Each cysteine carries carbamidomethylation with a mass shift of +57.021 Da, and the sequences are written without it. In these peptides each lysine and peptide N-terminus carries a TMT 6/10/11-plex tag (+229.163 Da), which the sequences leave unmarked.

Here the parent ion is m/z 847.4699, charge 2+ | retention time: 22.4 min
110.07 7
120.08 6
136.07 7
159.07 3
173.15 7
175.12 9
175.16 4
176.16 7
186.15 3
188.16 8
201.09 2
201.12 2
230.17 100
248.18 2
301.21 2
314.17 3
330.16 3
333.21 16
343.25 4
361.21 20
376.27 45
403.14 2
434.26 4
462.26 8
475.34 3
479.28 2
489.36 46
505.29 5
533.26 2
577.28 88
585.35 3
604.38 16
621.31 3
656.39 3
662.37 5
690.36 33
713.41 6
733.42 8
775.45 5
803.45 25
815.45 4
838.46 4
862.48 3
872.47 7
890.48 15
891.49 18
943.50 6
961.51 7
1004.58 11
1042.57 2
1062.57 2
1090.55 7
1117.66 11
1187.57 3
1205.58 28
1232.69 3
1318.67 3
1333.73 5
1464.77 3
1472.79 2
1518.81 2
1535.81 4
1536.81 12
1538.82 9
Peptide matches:
1. MTDLLSAEDIK | 99%
Bond coverage: 10 of 10; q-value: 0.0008; Order not shown by the fragments: none
What each peak is:
* 159.07 = int SA
* 201.09 = int AE
* 201.12 = int LS
* 230.17 = intact tag
* 330.16 = int TDL
* 333.21 = a1
* 361.21 = b1
* 376.27 = y1
* 403.14 = int SAED
* 434.26 = a2
* 462.26 = b2
* 489.36 = y2
* 577.28 = b3
* 604.38 = y3
* 662.37 = a4
* 690.36 = b4
* 733.42 = y4
* 775.45 = a5
* 803.45 = b5
* 838.46 = precursor-H2O++
* 862.48 = a6
* 872.47 = b6-H2O
* 890.48 = b6
* 891.49 = y6
* 943.50 = b7-H2O
* 961.51 = b7
* 1004.58 = y7
* 1062.57 = a8
* 1090.55 = b8
* 1117.66 = y8
* 1187.57 = b9-H2O
* 1205.58 = b9
* 1232.69 = y9
* 1318.67 = b10
* 1333.73 = y10

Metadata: Digestion protease: trypsin. Frag. method: HCD.